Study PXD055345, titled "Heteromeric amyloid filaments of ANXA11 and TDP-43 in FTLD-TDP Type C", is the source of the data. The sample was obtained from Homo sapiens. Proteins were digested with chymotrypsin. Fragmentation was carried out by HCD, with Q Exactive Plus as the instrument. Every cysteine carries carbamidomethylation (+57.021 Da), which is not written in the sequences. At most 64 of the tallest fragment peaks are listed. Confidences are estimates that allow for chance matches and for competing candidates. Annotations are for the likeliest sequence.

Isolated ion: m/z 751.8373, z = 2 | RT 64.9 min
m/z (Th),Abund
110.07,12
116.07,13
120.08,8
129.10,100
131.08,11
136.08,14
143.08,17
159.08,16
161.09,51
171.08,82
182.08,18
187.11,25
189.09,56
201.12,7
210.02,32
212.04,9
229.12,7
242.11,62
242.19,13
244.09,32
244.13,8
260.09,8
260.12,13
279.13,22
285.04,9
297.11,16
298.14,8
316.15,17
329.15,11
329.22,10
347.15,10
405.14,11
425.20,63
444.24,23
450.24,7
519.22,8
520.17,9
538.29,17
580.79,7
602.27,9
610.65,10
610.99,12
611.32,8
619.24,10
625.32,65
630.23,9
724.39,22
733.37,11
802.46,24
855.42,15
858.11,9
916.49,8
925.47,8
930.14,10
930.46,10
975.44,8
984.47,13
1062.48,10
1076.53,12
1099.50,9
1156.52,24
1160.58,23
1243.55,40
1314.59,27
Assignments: 171.08 [b(2)-H2O]; 625.32 [y(5)]; 425.20 [y(3)]; 242.11 [b(3)-H2O]; 189.09 [b(2)]; 161.09 [a(2)]; 1243.55 [y(11)]; 1314.59 [y(12)]; 187.11 [int VS]; 1156.52 [y(10)]; 444.24 [int SLKD]; 724.39 [y(6)]; 182.08 [y(1)]; 538.29 [y(4)]; 297.11 [y(2)]; 159.08 [int SA]; 855.42 [y(7)]; 136.08 [Y immonium]; 242.19 [int LK]; 984.47 [y(8)]; 260.12 [b(3)]; 131.08 [int SA-CO]; 329.15 [b(4)-H2O]; 329.22 [int SLK]; 347.15 [b(4)]; 1099.50 [y(9)]; 630.23 [b(7)-H2O]; 260.09 [int SGD]; 244.13 [int KD]; 201.12 [int SL]
Top hit: TSASGDEMVSLKDY
Est. probability: 99%
Close rivals: n/a
Modified residues: none
Formula: C62H99N15O26S
Monoisotopic mass: 1501.6606 Da
Matched intensity: 60%
Cleavages seen: 12 of 13
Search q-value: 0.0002
Protein match: Heat shock protein HSP 90-alpha (HSP90AA1, P07900)
Organism: Homo sapiens